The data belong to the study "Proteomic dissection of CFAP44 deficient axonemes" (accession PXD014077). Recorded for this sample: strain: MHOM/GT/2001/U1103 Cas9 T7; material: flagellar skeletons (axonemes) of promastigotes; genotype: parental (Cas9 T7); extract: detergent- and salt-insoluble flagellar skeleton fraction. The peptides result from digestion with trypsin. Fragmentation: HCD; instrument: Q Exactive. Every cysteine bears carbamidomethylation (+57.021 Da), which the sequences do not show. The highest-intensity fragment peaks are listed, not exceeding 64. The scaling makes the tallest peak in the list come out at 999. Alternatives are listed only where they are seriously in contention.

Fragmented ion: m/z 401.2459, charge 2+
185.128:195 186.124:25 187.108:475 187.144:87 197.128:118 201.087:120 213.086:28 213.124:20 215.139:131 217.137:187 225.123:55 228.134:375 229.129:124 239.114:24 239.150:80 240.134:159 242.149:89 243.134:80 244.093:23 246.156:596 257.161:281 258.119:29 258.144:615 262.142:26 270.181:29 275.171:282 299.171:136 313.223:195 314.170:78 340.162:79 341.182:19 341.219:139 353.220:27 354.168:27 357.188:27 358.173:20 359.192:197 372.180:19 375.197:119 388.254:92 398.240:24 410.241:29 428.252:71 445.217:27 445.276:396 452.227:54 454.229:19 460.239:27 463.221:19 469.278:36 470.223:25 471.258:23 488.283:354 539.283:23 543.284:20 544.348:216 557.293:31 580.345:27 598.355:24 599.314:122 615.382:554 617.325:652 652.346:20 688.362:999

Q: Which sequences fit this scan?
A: SVAVGLQK
Confidence in the match: 0.99
Alternative assignments: n/a

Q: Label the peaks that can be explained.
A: 275.171: y2 +QK, 388.254: y3 +L, 445.276: y4 +G, 544.348: y5 +V, 615.382: y6 +A, 187.108: b2 +SV, 258.144: b3 +A, 257.161: y2-H2O, 428.252: y4-NH3, 598.355: y6-NH3, 240.134: b3-H2O, 228.134: internal-AVG, 270.181: internal-VAV, 299.171: internal-GLQ, 341.219: internal-AVGL, 398.240: internal-VGLQ

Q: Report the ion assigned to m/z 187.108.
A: The ion observed at m/z 187.108 is b2. It represents the first 2 residues (SV), charge 1+.

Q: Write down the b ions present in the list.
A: b2 and b3.

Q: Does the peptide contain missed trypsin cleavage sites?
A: There are none.

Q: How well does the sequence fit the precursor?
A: Expected m/z 401.2451; deviation +2.0 ppm.